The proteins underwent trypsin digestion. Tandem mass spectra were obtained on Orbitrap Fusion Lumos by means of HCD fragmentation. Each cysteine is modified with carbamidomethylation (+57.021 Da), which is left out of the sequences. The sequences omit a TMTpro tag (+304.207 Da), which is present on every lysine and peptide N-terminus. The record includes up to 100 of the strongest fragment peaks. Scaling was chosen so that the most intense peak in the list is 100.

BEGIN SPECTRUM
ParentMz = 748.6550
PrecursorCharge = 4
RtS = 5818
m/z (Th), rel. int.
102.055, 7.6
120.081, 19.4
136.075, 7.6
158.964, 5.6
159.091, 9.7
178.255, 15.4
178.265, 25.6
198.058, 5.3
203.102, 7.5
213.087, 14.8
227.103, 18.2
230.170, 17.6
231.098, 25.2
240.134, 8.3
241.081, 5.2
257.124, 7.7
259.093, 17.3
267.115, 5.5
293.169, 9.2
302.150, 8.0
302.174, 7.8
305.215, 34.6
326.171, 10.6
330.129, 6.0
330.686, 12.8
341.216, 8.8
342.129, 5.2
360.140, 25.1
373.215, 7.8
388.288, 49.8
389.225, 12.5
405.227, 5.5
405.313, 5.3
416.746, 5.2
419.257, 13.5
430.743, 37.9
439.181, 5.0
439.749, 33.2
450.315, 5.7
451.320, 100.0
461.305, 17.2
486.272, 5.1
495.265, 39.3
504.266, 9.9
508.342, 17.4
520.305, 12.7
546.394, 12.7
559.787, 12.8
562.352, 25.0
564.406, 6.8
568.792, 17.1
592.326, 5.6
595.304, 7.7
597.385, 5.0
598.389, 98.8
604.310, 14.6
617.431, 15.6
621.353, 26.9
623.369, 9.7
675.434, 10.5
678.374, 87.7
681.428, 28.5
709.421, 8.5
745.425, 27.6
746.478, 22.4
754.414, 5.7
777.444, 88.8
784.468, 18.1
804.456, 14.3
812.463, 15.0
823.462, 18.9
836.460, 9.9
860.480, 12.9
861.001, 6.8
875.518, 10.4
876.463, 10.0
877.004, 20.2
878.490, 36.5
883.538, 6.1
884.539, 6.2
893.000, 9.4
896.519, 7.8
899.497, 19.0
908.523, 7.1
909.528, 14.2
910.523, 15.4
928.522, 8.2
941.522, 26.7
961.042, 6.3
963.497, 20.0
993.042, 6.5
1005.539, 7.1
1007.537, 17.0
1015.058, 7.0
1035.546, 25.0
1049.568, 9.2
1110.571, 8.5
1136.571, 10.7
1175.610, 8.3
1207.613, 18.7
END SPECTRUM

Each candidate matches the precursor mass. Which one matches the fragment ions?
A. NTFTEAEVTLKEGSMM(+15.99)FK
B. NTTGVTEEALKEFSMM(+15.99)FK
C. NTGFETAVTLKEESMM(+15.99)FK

The answer is NTTGVTEEALKEFSMM(+15.99)FK, option B. Count the b and y ions that match: 9 for A, 23 for B and 9 for C.

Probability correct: 0.98
Identified fragments:
mz,ion
451.32,y1
598.39,y2
745.43,y3
373.22,y3 2+
876.46,y4
963.50,y5
1110.57,y6
836.46,y8 2+
893.00,y9 2+
928.52,y10 2+
993.04,y11 2+
419.26,b1
520.31,b2
621.35,b3
678.37,b4
777.44,b5
878.49,b6
1007.54,b7
1136.57,b8
1207.61,b9
877.00,b11 2+
941.52,b12 2+
1015.06,b13 2+
681.43,y3-CH4SO
341.22,y3-CH4SO 2+
812.46,y4-CH4SO
899.50,y5-CH4SO
1175.61,y7-CH4SO
804.46,y8-CH4SO 2+
861.00,y9-CH4SO 2+
896.52,y10-CH4SO 2+
961.04,y11-CH4SO 2+
860.48,b6-H2O
1049.57,b14-H2O 2+
203.10,int(TT)
213.09,int(TE-H2O)
231.10,int(TE)
241.08,int(EE-H2O)
259.09,int(EE)
330.13,int(EEA)
342.13,int(TEE-H2O)
360.14,int(TEE)
546.39,int(LK)
562.35,int(KE)
617.43,int(ALK)
675.43,int(LKE)
709.42,int(KEF)
746.48,int(EALK)
102.06,immonium E
120.08,immonium F
305.22,intact tag
Probable co-eluting peptide: ASEWVQQVSGLMDGK, 3+, precursor 748.41. Ions: y2 508.34, b3 592.33, y3 623.37, y4 754.41, b6 1005.54